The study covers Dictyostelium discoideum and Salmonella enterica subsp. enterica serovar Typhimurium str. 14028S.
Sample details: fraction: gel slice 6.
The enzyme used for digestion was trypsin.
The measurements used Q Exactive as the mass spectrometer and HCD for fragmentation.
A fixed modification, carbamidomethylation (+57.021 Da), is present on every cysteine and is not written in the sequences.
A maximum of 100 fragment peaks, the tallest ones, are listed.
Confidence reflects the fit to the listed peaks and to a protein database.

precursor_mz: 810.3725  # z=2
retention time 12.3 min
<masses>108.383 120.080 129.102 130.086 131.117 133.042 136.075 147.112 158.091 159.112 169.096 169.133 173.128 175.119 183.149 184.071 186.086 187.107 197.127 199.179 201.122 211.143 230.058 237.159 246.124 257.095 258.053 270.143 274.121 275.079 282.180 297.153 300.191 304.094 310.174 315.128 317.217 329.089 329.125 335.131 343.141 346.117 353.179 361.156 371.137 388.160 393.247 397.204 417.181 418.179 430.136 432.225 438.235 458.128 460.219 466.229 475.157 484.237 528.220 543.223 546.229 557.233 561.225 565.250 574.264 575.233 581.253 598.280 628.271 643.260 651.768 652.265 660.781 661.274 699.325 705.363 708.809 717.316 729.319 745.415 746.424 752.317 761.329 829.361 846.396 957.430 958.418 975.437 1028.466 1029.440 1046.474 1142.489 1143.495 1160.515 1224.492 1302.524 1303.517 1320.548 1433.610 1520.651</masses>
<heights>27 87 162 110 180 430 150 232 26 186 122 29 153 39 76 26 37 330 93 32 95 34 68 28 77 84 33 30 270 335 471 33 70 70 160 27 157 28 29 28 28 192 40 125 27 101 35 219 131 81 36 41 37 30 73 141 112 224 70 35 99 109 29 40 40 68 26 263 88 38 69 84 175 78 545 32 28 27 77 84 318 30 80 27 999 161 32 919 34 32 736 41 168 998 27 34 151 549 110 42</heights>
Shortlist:
  VSLCNAEFTNSSYK 99%
PTMs: only the fixed ones
Formula: C69H106N18O25S
Theoretical neutral mass: 1618.7297 Da
Matched intensity: 79%
Cleavages seen: 13 of 13
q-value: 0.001
Protein match: Beta-lactamase family protein (DDB_G0294597, B0G0Z7)
Precursor neutral mass: 1618.730 Da
Residues the ladder does not order: none
Annotated peaks: Imm-F 120.08 | y1-H2O 129.10 | y1-NH3 130.09 | Imm-C(cam) 133.04 | Imm-Y 136.08 | y1 147.11 | internal-NA-CO 158.09 | a2 159.11 | b2-H2O 169.10 | internal-SL-CO 173.13 | internal-NA 186.09 | b2 187.11 | internal-SL 201.12 | internal-LC-CO 246.12 | internal-LC 274.12 | internal-CN 275.08 | b3-H2O 282.18 | b3 300.19 | y2 310.17 | internal-NAE 315.13 | internal-CNA 346.12 | internal-LCN 388.16 | y3 397.20 | a4 432.23 | b4 460.22 | y4-H2O 466.23 | internal-CNAE 475.16 | y4 484.24 | b5-NH3 557.23 | b5 574.26 | y5-NH3 581.25 | y5 598.28 | b6-NH3 628.27 | y11-H2O++ 651.77 | y11-NH3++ 652.27 | y11++ 660.78 | y6 699.33 | y12-NH3++ 708.81 | y12++ 717.32 | y13-NH3++ 752.32 | y7-NH3 829.36 | y7 846.40 | y8-H2O 957.43 | y8-NH3 958.42 | y8 975.44 | y9-H2O 1028.47 | y9-NH3 1029.44 | y9 1046.47 | y10-NH3 1143.50 | y10 1160.52 | y11-H2O 1302.52 | y11-NH3 1303.52 | y11 1320.55 | y13 1520.65